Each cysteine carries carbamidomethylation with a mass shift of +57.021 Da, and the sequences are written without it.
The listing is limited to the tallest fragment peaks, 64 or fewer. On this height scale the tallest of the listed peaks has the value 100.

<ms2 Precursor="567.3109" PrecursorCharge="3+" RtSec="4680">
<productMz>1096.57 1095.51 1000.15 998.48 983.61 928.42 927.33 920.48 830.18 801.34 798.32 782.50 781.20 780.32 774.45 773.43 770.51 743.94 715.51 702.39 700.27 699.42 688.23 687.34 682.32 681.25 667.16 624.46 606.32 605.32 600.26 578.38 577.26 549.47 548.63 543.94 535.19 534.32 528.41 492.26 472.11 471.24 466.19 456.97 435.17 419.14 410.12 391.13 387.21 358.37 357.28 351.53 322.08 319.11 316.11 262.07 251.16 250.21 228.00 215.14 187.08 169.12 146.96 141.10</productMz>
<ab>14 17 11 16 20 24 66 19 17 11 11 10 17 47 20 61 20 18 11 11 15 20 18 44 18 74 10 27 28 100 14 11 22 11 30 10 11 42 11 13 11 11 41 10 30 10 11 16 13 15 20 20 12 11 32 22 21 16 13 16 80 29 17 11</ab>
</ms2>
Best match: HIAIVAPAFVSQFGDK, very strong, 99%
Mods: none | Monoisotopic mass: 1698.9093 Da | Mass error: +0.9 ppm | Bond coverage: 13 of 15 | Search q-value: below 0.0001 | From protein: 4Fe-4S binding domain protein (HMPREF0389_01130, D6GSP3) | Location: 232-247 | Organism: Filifactor alocis | Stretches of unproven order: H1-I2, S11-Q12
Annotation: 146.96 -> y1, 251.16 -> b2, 262.07 -> y2, 319.11 -> y3, 322.08 -> b3, 387.21 -> b8++, 435.17 -> b4, 466.19 -> y4, 534.32 -> b5, 535.19 -> b5 isotope, 605.32 -> b6, 606.32 -> b6 isotope, 681.25 -> y6, 682.32 -> y6 isotope, 702.39 -> b7, 773.43 -> b8, 774.45 -> b8 isotope, 780.32 -> y7, 781.20 -> y7 isotope, 920.48 -> b9, 927.33 -> y8, 928.42 -> y8 isotope, 998.48 -> y9, 1095.51 -> y10, 1096.57 -> y10 isotope

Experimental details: The sample material stems from Filifactor alocis. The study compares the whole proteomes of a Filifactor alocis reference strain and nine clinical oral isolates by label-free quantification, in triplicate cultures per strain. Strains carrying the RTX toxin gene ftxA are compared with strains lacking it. The protease used was trypsin. The fragmentation method was HCD, and the measurements were made on Orbitrap Fusion. Fragments were measured at unit resolution, so match them within 0.5 m/z.